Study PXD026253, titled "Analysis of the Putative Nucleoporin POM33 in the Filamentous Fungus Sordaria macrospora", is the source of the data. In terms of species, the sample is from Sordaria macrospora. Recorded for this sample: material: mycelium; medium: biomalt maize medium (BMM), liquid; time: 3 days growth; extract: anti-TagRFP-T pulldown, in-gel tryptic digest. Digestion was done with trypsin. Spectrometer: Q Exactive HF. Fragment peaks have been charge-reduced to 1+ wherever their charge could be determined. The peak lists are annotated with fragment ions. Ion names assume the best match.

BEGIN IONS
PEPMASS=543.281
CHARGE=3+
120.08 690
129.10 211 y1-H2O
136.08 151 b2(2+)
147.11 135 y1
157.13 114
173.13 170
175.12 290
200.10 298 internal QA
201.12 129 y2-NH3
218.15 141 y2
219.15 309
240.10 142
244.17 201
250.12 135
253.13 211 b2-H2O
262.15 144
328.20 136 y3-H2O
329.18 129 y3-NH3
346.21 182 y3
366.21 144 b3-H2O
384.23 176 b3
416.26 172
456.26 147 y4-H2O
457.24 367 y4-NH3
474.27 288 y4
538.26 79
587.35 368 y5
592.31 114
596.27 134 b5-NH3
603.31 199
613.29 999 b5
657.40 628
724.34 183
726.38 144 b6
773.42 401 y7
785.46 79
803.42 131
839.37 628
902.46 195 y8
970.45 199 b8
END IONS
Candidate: (fo)-NKLNDLEDALQQAK 0.90
Mods: formylation on the N-terminus
Elemental formula: C68H114N20O26
Theoretical neutral mass: 1626.8213 Da
Protein's organism: Homo sapiens